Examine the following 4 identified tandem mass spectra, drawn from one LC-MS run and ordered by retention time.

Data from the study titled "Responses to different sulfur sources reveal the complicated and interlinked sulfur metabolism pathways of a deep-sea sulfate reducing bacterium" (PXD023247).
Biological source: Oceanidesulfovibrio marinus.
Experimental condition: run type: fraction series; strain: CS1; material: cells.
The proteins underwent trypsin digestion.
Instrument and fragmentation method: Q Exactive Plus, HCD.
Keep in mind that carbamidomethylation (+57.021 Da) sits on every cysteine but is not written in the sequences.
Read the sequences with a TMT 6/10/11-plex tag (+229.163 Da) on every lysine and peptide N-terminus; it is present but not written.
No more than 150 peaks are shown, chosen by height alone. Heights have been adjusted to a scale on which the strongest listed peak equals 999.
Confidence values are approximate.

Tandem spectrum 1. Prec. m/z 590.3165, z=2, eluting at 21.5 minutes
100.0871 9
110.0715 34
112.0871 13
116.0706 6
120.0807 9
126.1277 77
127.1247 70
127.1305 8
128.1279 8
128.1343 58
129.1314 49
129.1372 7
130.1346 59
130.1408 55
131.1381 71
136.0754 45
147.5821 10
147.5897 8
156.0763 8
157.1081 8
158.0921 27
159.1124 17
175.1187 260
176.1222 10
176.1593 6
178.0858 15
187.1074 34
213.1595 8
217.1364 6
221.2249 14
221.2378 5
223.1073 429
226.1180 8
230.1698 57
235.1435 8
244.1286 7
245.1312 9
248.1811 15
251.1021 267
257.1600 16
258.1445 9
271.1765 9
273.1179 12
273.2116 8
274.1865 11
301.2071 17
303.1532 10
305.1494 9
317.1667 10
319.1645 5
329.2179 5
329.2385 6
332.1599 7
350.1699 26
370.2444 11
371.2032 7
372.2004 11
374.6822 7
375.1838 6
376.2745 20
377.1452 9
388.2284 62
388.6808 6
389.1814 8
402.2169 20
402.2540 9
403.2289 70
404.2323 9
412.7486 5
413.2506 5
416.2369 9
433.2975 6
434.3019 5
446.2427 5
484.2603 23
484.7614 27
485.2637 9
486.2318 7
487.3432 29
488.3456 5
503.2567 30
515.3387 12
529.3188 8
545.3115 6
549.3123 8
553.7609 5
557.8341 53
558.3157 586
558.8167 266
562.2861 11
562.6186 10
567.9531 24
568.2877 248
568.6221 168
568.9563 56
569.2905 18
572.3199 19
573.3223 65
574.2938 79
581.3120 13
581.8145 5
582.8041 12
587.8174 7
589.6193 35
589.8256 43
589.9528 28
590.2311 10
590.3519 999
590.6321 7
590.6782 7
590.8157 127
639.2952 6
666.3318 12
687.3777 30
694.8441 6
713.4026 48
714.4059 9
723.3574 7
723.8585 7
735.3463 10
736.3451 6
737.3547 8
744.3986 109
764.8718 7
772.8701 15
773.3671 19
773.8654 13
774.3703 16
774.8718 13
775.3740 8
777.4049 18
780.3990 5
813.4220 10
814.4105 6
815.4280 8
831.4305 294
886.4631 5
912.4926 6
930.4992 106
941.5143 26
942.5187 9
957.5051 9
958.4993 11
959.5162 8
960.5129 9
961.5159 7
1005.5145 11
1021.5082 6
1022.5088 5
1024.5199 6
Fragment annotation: {"175.1187": "y1", "403.2289": "y3", "301.2071": "b1", "402.2540": "b2", "515.3387": "b3", "777.4049": "b5", "1005.5145": "b7", "157.1081": "y1-H2O", "158.0921": "y1-NH3", "273.1179": "y2-NH3", "815.4280": "y7-CH4SO", "713.4026": "b5-CH4SO", "941.5143": "b7-CH4SO", "273.2116": "a1", "487.3432": "a3", "558.3157": "precursor-CH4SO 2+", "581.3120": "precursor-H2O 2+", "112.0871": "imm. R-NH3", "230.1698": "tag ion", "126.1277": "reporter", "127.1247": "reporter", "127.1305": "reporter", "128.1279": "reporter", "128.1343": "reporter", "129.1314": "reporter", "129.1372": "reporter", "130.1346": "reporter", "130.1408": "reporter", "131.1381": "reporter", "176.1222": "y1 iso1", "404.2323": "y3 iso1", "488.3456": "a3 iso1", "558.8167": "precursor-CH4SO 2+ iso1", "581.8145": "precursor-H2O 2+ iso1", "714.4059": "b5-CH4SO iso1", "942.5187": "b7-CH4SO iso1"}
Top hit: ATIM(ox)DIDR, probability 90%

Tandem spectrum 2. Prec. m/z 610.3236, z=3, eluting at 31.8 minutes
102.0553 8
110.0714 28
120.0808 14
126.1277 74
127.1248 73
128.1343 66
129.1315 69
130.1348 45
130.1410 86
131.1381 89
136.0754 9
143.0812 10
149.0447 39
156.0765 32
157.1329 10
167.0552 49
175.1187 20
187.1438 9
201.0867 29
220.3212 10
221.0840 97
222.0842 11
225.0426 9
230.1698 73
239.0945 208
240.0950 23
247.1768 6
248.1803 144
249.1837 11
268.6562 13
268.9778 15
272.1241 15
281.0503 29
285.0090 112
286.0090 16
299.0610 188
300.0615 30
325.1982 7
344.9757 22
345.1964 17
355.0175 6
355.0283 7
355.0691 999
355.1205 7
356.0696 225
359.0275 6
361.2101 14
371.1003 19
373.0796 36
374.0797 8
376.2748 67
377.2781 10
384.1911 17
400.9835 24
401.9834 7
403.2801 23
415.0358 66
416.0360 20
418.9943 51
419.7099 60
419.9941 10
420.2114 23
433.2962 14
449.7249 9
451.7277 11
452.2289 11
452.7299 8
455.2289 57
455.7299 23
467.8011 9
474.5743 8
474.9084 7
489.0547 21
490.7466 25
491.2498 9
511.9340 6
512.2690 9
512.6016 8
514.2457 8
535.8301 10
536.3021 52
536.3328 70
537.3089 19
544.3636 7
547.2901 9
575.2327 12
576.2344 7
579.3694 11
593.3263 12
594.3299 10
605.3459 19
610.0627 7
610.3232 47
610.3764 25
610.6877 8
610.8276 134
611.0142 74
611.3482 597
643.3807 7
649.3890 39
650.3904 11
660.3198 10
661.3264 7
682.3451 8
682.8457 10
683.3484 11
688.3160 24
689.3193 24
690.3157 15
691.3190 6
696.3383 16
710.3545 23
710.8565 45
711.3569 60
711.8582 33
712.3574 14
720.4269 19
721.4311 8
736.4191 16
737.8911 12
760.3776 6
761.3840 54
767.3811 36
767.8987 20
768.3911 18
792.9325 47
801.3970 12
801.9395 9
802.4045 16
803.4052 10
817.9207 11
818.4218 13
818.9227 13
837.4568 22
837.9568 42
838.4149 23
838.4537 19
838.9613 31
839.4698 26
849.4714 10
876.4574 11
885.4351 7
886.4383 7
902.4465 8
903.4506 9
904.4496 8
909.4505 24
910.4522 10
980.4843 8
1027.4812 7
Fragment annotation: {"376.2748": "y1", "536.3021": "y2", "268.6562": "y2 2+", "649.3890": "y3", "325.1982": "y3 2+", "720.4269": "y4", "849.4714": "y5", "696.3383": "b4", "767.3811": "b5", "838.4149": "b6", "909.4505": "b7", "980.4843": "b8", "710.3545": "y12-NH3 2+", "610.3232": "precursor 3+", "102.0553": "imm. E", "136.0754": "imm. Y", "230.1698": "tag ion", "126.1277": "reporter", "127.1248": "reporter", "128.1343": "reporter", "129.1315": "reporter", "130.1348": "reporter", "130.1410": "reporter", "131.1381": "reporter", "377.2781": "y1 iso1", "537.3089": "y2 iso1", "650.3904": "y3 iso1", "721.4311": "y4 iso1", "768.3911": "b5 iso1", "910.4522": "b7 iso1"}
Top hit: YTSDAAAAEALCK, probability 90%

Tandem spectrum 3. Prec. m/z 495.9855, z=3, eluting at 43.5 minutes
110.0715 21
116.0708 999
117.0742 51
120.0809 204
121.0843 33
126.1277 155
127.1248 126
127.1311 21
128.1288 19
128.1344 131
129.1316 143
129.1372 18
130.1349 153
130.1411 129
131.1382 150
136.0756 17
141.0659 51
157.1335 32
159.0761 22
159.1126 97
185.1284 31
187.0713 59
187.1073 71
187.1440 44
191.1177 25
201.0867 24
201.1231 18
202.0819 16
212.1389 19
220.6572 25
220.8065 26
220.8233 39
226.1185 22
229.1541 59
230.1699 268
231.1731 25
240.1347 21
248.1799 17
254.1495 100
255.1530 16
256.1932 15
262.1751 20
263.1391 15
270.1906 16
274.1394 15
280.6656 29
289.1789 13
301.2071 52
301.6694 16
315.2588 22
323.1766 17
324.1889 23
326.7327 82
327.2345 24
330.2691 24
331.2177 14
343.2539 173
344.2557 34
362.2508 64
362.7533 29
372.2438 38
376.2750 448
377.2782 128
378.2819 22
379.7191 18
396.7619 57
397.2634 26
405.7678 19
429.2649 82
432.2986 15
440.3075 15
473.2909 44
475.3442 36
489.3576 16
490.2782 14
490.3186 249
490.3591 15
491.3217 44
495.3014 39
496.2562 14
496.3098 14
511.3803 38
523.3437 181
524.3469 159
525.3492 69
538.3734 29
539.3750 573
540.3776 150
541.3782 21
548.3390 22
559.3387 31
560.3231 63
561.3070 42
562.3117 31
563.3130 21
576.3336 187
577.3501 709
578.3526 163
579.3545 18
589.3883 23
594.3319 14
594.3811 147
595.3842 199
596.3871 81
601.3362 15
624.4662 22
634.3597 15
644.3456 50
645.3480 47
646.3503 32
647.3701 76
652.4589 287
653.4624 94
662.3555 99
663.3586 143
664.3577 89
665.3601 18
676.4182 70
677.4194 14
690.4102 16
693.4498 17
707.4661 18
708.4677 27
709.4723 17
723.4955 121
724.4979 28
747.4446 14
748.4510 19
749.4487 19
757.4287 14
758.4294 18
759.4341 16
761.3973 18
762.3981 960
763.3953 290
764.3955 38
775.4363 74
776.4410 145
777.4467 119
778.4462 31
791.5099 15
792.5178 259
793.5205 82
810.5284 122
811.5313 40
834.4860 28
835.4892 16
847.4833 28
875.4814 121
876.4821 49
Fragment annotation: {"376.2750": "y1", "490.3186": "y2", "577.3501": "y3", "289.1789": "y3 2+", "676.4182": "y4", "834.4860": "y6", "343.2539": "b1", "440.3075": "b2", "539.3750": "b3", "652.4589": "b4", "723.4955": "b5", "810.5284": "b6", "473.2909": "y2-NH3", "559.3387": "y3-H2O", "560.3231": "y3-NH3", "280.6656": "y3-NH3 2+", "792.5178": "b6-H2O", "315.2588": "a1", "511.3803": "a3", "624.4662": "a4", "274.1394": "internal SVS", "230.1699": "tag ion", "126.1277": "reporter", "127.1248": "reporter", "127.1311": "reporter", "128.1288": "reporter", "128.1344": "reporter", "129.1316": "reporter", "129.1372": "reporter", "130.1349": "reporter", "130.1411": "reporter", "131.1382": "reporter", "231.1731": "tag ion iso1", "344.2557": "b1 iso1", "377.2782": "y1 iso1", "378.2819": "y1 iso2", "491.3217": "y2 iso1", "540.3776": "b3 iso1", "541.3782": "b3 iso2", "578.3526": "y3 iso1", "579.3545": "y3 iso2", "653.4624": "b4 iso1", "677.4194": "y4 iso1", "724.4979": "b5 iso1", "793.5205": "b6-H2O iso1", "811.5313": "b6 iso1", "835.4892": "y6 iso1"}
Top hit: LPVIASVSNK, probability 99%
Further peaks fit a co-eluting peptide: TTETLIAFK (3+, m/z 494.64): y2 523.3437, b3 561.3070, y3 594.3811, b4 662.3555, y4 707.4661, b5 775.4363

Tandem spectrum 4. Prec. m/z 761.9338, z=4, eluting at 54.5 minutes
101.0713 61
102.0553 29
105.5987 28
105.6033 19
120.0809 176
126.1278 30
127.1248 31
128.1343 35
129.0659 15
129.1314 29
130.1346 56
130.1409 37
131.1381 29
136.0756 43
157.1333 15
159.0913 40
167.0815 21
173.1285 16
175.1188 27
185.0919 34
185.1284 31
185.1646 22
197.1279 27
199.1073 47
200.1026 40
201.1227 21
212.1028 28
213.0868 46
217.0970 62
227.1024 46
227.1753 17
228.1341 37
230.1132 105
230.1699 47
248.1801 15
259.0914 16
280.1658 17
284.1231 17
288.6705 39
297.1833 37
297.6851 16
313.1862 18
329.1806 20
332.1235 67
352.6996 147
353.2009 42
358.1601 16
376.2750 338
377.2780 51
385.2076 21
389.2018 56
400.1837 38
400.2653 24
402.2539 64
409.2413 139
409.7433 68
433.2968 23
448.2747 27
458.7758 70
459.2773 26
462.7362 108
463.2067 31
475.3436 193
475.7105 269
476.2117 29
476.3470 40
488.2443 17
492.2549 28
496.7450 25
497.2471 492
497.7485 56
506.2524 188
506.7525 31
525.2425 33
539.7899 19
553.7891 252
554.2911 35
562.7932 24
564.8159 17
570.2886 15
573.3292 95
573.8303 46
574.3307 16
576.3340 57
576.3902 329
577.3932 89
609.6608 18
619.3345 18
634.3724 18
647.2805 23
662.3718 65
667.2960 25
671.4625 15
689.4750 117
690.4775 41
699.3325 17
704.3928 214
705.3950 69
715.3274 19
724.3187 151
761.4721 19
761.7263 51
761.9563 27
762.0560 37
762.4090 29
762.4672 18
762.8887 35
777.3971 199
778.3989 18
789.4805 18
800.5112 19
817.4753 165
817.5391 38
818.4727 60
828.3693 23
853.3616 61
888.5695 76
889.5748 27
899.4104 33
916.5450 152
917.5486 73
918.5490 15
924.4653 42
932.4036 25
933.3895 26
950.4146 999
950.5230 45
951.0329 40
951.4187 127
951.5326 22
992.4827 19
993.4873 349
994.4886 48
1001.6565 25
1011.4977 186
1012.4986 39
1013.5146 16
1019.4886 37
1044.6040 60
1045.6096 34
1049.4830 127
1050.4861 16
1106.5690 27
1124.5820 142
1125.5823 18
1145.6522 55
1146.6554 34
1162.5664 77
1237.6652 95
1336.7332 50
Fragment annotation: {"376.2750": "y1", "475.3436": "y2", "576.3902": "y3", "689.4750": "y4", "817.5391": "y5", "888.5695": "y6", "1001.6565": "y7", "950.5230": "y16 2+", "448.2747": "b2", "576.3340": "b3", "704.3928": "b4", "817.4753": "b5", "916.5450": "b6", "1044.6040": "b7", "1145.6522": "b8", "671.4625": "y4-H2O", "800.5112": "y5-NH3", "400.2653": "y5-H2O 2+", "789.4805": "a5", "313.1862": "internal LAQ", "329.1806": "internal VQT", "385.2076": "internal PSIS", "570.2886": "internal PSISGQ", "101.0713": "imm. Q", "102.0553": "imm. E", "120.0809": "imm. F", "230.1699": "tag ion", "126.1278": "reporter", "127.1248": "reporter", "128.1343": "reporter", "129.1314": "reporter", "130.1346": "reporter", "130.1409": "reporter", "131.1381": "reporter", "377.2780": "y1 iso1", "476.3470": "y2 iso1", "577.3932": "y3 iso1", "690.4775": "y4 iso1", "705.3950": "b4 iso1", "818.4727": "b5 iso1", "889.5748": "y6 iso1", "917.5486": "b6 iso1", "918.5490": "b6 iso2", "951.0329": "y16 2+ iso1", "951.5326": "y16 2+ iso2", "1045.6096": "b7 iso1", "1146.6554": "b8 iso1"}
Top hit: FAQQLVQTPSISGQEEALAQLTVK, probability 99%
Further peaks fit a co-eluting peptide: TAPYDFSILVPEGGFGACR (3+, m/z 762.72): y1 175.1188, b2 402.2539, y4 463.2067, b4 662.3718, y6 667.2960, y7 724.3187, b5 777.3971, y8 853.3616, b6 924.4653, y9 950.4146, b7 1011.4977, y10 1049.4830, b8 1124.5820, y11 1162.5664, b9 1237.6652, b10 1336.7332